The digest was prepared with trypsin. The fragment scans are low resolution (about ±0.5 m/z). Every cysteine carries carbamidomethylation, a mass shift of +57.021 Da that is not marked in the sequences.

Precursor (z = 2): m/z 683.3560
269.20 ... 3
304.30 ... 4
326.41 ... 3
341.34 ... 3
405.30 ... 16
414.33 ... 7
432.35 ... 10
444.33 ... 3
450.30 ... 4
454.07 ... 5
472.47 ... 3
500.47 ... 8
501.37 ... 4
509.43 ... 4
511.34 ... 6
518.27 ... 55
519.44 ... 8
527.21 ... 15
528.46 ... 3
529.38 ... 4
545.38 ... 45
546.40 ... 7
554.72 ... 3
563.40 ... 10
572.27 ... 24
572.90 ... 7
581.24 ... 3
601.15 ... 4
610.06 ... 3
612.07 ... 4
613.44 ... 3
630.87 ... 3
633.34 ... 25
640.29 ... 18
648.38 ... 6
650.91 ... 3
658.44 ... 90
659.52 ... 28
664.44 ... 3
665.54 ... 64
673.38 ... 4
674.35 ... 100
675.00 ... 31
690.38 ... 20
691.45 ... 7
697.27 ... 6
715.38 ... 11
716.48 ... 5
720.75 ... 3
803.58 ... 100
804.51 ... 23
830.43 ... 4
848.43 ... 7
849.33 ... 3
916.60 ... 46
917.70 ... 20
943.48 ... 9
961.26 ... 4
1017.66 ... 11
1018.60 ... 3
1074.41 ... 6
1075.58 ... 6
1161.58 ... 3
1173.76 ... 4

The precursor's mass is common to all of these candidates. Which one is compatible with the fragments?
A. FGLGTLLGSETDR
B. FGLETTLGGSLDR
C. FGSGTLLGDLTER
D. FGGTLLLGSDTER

Answer C: FGSGTLLGDLTER. Matched b and y ions by option: 4 for A, 3 for B, 17 for C and 7 for D.

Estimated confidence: 0.99
Annotation:
  304.30 y2
  405.30 y3
  432.35 b5-H2O
  450.30 b5
  500.47 y9-H2O²⁺ or y4-H2O
  509.43 y9²⁺
  518.27 y4
  519.44 y4 isotope
  545.38 b6-H2O
  546.40 b6-H2O isotope
  563.40 b6
  610.06 y12²⁺
  633.34 y5
  658.44 b7-H2O
  659.52 b7-H2O isotope
  673.38 y6-NH3
  674.35 prec-H2O²⁺
  690.38 y6
  691.45 y6 isotope
  715.38 b8-H2O
  716.48 b8-H2O isotope
  803.58 y7
  804.51 y7 isotope
  830.43 b9-H2O
  848.43 b9
  849.33 b9 isotope
  916.60 y8
  917.70 y8 isotope
  943.48 b10-H2O
  1017.66 y9
  1018.60 y9 isotope
  1173.76 b12-H2O